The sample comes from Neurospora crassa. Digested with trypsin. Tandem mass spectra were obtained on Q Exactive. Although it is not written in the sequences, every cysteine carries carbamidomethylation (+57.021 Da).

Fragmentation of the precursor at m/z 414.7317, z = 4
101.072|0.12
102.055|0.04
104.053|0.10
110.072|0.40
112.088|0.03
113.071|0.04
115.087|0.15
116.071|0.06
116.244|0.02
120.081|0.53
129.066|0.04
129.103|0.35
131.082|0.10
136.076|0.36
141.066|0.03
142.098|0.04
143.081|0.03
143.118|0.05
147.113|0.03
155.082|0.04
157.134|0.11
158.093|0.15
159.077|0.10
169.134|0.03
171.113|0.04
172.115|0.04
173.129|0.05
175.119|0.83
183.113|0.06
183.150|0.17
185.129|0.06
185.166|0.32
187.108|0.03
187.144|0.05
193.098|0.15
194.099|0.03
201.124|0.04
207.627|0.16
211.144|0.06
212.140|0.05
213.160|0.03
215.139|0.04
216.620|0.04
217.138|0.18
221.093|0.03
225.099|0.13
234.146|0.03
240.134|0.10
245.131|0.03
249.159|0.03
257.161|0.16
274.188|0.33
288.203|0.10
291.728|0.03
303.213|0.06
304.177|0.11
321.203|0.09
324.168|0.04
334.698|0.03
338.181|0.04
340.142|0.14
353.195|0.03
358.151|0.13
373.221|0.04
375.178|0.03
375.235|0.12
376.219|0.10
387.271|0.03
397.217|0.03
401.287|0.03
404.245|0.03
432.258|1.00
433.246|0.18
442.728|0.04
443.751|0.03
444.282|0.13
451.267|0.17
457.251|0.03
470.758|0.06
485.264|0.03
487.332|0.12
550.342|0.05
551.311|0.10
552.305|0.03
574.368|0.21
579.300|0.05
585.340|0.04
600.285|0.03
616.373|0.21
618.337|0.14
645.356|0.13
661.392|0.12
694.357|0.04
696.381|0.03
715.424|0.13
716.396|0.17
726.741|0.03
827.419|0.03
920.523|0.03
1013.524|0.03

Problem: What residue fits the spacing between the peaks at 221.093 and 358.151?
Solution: The gap is 137.058, which matches histidine (H), residue mass 137.059.

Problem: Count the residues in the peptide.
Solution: 16 amino acid residues.

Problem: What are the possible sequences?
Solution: GYHKPIMIAGGVGTVR
Assignment confidence: 99%
Also possible: nothing close

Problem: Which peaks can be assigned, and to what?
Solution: 432.258 -> y4, 175.119 -> y1, 110.072 -> H immonium, 136.076 -> Y immonium, 274.188 -> y2, 217.138 -> IM-CO internal, 183.150 -> PI-CO internal, 716.396 -> y8, 257.161 -> y2-NH3, 207.627 -> y4-H2O++, 158.093 -> y1-NH3, 193.098 -> a2, 340.142 -> b3-H2O, 358.151 -> b3, 375.235 -> y3, 101.072 -> AG-CO internal, 157.134 -> IA-CO internal, 131.082 -> GT-CO internal, 159.077 -> GT internal, 104.053 -> M immonium, 470.758 -> b8++, 185.129 -> IA internal, 183.113 -> TV-H2O internal, 211.144 -> PI internal, 173.129 -> TV-CO internal, 129.066 -> AG internal, 201.124 -> TV internal, 194.099 -> a2 isotope, 245.131 -> IM internal, 112.088 -> R-NH3 immonium, 141.066 -> GT-H2O internal, 827.419 -> b7, 696.381 -> b6, 221.093 -> b2

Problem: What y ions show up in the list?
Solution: y1, y2, y3, y4 and y8.

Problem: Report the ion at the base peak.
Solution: m/z 432.258 is identified as y4, representing the last 4 residues (GTVR), charge 1+.